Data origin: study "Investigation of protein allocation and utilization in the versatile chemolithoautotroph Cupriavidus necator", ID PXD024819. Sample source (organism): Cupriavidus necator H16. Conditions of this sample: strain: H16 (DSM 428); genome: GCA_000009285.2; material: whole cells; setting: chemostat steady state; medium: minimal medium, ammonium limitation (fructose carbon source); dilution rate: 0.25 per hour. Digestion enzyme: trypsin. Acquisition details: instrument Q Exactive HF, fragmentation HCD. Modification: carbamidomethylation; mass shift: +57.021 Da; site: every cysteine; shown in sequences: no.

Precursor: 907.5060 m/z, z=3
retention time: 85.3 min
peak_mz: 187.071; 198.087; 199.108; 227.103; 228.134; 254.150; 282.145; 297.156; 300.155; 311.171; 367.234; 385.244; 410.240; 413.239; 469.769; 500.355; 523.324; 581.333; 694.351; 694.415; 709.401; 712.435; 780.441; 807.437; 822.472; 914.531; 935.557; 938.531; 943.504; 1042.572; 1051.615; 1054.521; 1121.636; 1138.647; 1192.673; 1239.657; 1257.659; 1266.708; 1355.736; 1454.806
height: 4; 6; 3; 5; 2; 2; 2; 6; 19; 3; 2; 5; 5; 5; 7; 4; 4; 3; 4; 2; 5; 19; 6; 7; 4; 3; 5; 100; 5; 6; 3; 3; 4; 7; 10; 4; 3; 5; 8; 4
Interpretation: EGLLPALQLWAYVQSIPEPDRVII 99%
Modified residues: none
Elemental formula: C128H202N30O35
Share of listed intensity explained: 81%
Bond coverage: 16 of 23
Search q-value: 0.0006
Source protein: Amino acid aldolase or racemase (H16_B1211, Q0K1X3)
Observed mass: 2719.496 Da
Stretches of unproven order: E1-G2, P5-A6, P17-E18, P19-D20, R21-I24
Fragment matches: y4 (500.355), y6 (712.435), y8 (938.531), y8(2+) (469.769), y9 (1051.615), y10 (1138.647), y11 (1266.708), b2 (187.071), b3 (300.155), b4 (413.239), b6 (581.333), b7 (694.415), b8 (822.472), b9 (935.557), b10 (1121.636), b11 (1192.673), b12 (1355.736), b13 (1454.806), b3-18 (282.145), a4 (385.244), int. PE-28 (199.108), int. PE (227.103), int. VQ (228.134), int. PALQ (410.240), int. PALQL (523.324), int. PEPDRV (694.351), int. PALQLW (709.401)